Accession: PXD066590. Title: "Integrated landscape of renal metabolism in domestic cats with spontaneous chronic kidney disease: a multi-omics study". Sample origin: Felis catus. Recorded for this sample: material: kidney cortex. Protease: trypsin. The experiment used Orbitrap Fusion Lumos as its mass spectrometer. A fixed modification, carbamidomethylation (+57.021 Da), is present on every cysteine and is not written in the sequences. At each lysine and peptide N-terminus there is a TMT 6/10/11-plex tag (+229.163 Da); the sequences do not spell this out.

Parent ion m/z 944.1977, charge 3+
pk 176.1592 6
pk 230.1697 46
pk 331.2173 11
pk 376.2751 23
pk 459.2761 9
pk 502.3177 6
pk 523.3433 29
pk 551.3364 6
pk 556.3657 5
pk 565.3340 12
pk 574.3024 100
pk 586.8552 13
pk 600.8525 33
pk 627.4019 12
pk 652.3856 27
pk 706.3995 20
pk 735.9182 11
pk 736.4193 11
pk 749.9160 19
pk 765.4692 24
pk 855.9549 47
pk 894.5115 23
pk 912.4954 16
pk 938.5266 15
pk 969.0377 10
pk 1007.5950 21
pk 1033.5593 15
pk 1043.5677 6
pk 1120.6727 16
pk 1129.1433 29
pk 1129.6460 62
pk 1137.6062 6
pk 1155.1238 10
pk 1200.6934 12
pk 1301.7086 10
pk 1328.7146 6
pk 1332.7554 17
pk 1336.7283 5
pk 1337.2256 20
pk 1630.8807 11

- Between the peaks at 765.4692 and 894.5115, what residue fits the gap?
  Observed difference: 129.0423. Matching residue: glutamate (E). Residue mass: 129.0426.

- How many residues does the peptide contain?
  19 amino acid residues.

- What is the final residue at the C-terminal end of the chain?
  Lysine, symbol K.

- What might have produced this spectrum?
  TQDPTKAPNSPDILEIEFK [firm, 99%]

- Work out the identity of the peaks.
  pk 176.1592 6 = ?
pk 230.1697 46 = cleaved tag
pk 331.2173 11 = b1
pk 376.2751 23 = y1
pk 459.2761 9 = b2
pk 502.3177 6 = ?
pk 523.3433 29 = y2
pk 551.3364 6 = ?
pk 556.3657 5 = internal PTK
pk 565.3340 12 = b6++
pk 574.3024 100 = b3
pk 586.8552 13 = ?
pk 600.8525 33 = b7++
pk 627.4019 12 = internal PTKA
pk 652.3856 27 = y3
pk 706.3995 20 = b9++
pk 735.9182 11 = ?
pk 736.4193 11 = ?
pk 749.9160 19 = b10++
pk 765.4692 24 = y4
pk 855.9549 47 = b12++
pk 894.5115 23 = y5
pk 912.4954 16 = b13++
pk 938.5266 15 = precursor-NH3+++
pk 969.0377 10 = b14++
pk 1007.5950 21 = y6
pk 1033.5593 15 = b15++
pk 1043.5677 6 = ?
pk 1120.6727 16 = y7
pk 1129.1433 29 = y16++
pk 1129.6460 62 = y16++ isotope
pk 1137.6062 6 = ?
pk 1155.1238 10 = ?
pk 1200.6934 12 = b7
pk 1301.7086 10 = ?
pk 1328.7146 6 = ?
pk 1332.7554 17 = y9
pk 1336.7283 5 = ?
pk 1337.2256 20 = ?
pk 1630.8807 11 = y12

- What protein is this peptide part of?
  argininosuccinate synthase (ASS1, A0ABI7Y4R5), residues 261 to 279.

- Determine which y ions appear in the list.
  y1, y2, y3, y4, y5, y6, y7, y9, y12 and y16.

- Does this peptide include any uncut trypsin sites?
  Yes, 1; the enzyme did not cut after K6.

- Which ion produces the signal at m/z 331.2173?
  m/z 331.2173 is b1: the first residue (T), charge 1+.